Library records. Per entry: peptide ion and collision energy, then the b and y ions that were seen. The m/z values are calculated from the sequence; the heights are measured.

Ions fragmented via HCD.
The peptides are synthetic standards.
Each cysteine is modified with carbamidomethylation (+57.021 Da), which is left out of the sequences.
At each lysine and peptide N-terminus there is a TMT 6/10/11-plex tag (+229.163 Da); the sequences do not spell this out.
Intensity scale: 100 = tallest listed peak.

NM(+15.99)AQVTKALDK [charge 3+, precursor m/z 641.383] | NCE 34
- {344.213, 28} "b1"
- {376.276, 100} "y1"
- {491.303, 19} "y2"
- {516.845, 24} "y5²⁺"
- {562.286, 5} "b3"
- {567.368, 27} "y6²⁺"
- {604.387, 23} "y3"
- {616.903, 19} "y7²⁺"
- {624.363, 18} "b7²⁺"
- {659.881, 16} "b8²⁺"
- {675.424, 22} "y4"
- {680.932, 13} "y8²⁺"
- {690.344, 6} "b4"
- {716.450, 34} "y9²⁺"
- {773.937, 26} "b10²⁺"
- {789.413, 4} "b5"
- {789.968, 4} "y10²⁺"
- {1032.682, 3} "y5"
- {1133.729, 3} "y6"

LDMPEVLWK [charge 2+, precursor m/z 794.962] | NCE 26
- {343.254, 24} "b1"
- {376.276, 30} "y1"
- {458.281, 100} "b2"
- {500.805, 2} "y6²⁺"
- {562.355, 28} "y2"
- {589.322, 54} "b3"
- {675.439, 20} "y3"
- {686.374, 2} "b4"
- {774.508, 12} "y4"
- {815.417, 13} "b5"
- {903.550, 4} "y5"
- {914.485, 18} "b6"
- {1000.603, 60} "y6"
- {1027.570, 25} "b7"
- {1131.643, 55} "y7"
- {1213.649, 13} "b8"
- {1246.670, 19} "y8"

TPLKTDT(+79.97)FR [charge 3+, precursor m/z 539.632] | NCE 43
- {175.119, 100} "y1"
- {322.187, 42} "y2"
- {331.218, 75} "b1"
- {449.810, 32} "b4²⁺"
- {500.334, 13} "b5²⁺"
- {541.355, 9} "b3"
- {557.847, 34} "b6²⁺"

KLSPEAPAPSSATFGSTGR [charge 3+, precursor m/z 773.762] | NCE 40
- {175.119, 14} "y1"
- {232.140, 5} "y2"
- {294.218, 14} "b1²⁺"
- {333.188, 3} "y3"
- {350.760, 16} "b2²⁺"
- {394.276, 48} "b3²⁺"
- {420.220, 4} "y4"
- {442.802, 3} "b4²⁺"
- {477.242, 15} "y5"
- {507.323, 100} "b5²⁺"
- {534.259, 3} "y11²⁺"
- {542.842, 43} "b6²⁺"
- {587.428, 35} "b1"
- {591.368, 12} "b7²⁺"
- {624.310, 16} "y6"
- {626.887, 13} "b8²⁺"
- {700.512, 17} "b2"
- {718.929, 1} "b10²⁺"
- {725.358, 17} "y7"
- {787.544, 22} "b3"
- {796.395, 12} "y8"
- {883.427, 23} "y9"
- {970.459, 32} "y10"
- {1013.640, 29} "b5"
- {1067.512, 56} "y11"
- {1084.677, 18} "b6"
- {1138.549, 17} "y12"
- {1181.729, 2} "b7"
- {1235.601, 29} "y13"
- {1252.767, 4} "b8"
- {1306.639, 7} "y14"
- {1435.681, 2} "y15"
- {1532.734, 5} "y16"
- {1619.766, 2} "y17"
- {1732.850, 1} "y18"

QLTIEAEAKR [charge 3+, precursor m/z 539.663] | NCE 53
- {175.119, 62} "y1"
- {302.211, 9} "y3²⁺"
- {358.229, 100} "b1"
- {402.250, 6} "y5²⁺"
- {471.313, 39} "b2"
- {532.377, 1} "y2"
- {572.361, 32} "b3"
- {603.414, 4} "y3"
- {685.445, 6} "b4"
- {732.457, 1} "y4"
- {803.494, 3} "y5"
- {814.487, 6} "b5"
- {885.524, 2} "b6"
- {932.536, 3} "y6"
- {1045.620, 2} "y7"
- {1085.604, 1} "b8"
- {1146.668, 2} "y8"

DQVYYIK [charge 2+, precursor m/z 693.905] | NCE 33
- {345.197, 99} "b1"
- {376.276, 100} "y1"
- {473.256, 77} "b2"
- {489.360, 47} "y2"
- {572.324, 70} "b3"
- {652.423, 53} "y3"
- {735.387, 57} "b4"
- {815.486, 55} "y4"
- {898.451, 40} "b5"
- {914.555, 17} "y5"
- {1011.535, 22} "b6"
- {1042.613, 20} "y6"

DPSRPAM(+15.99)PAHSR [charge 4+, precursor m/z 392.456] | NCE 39
- {175.119, 21} "y1"
- {200.109, 18} "y3²⁺"
- {235.627, 1} "y4²⁺"
- {262.151, 30} "y2"
- {284.154, 8} "y5²⁺"
- {343.195, 25} "b4²⁺"
- {345.197, 61} "b1"
- {391.722, 5} "b5²⁺"
- {399.210, 47} "y3"
- {427.240, 100} "b6²⁺"
- {442.250, 2} "b2"
- {470.247, 15} "y4"
- {500.758, 16} "b7²⁺"
- {529.282, 2} "b3"
- {549.284, 1} "b8²⁺"
- {563.283, 1} "y10²⁺"
- {567.300, 14} "y5"